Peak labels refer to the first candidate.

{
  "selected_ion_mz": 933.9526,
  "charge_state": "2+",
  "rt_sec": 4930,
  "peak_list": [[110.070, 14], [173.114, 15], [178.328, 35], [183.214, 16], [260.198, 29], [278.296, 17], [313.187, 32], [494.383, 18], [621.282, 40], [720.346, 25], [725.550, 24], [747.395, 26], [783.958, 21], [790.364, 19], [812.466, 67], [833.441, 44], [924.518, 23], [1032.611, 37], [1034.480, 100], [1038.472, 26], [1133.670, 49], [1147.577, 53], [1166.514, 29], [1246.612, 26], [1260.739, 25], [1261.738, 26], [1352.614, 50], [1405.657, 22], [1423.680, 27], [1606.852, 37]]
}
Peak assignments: 110.070 = Imm-H; 621.282 = b5; 720.346 = b6; 833.441 = b7; 1034.480 = y9; 1147.577 = y10; 1246.612 = y11
Candidate: C[Nethylmaleimide]ALAHVLPGQPMSFDR 0.60
Measured neutral mass: 1865.891 Da

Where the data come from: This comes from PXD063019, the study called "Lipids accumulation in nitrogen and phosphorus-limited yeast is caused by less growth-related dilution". Species listed for the study: Yarrowia lipolytica and Rhodotorula toruloides. Sample conditions: strain: IFO0880; material: cells; method: label-free data-dependent acquisition, Orbitrap Fusion Lumos. Protease used: trypsin. Tandem mass spectra were obtained by HCD.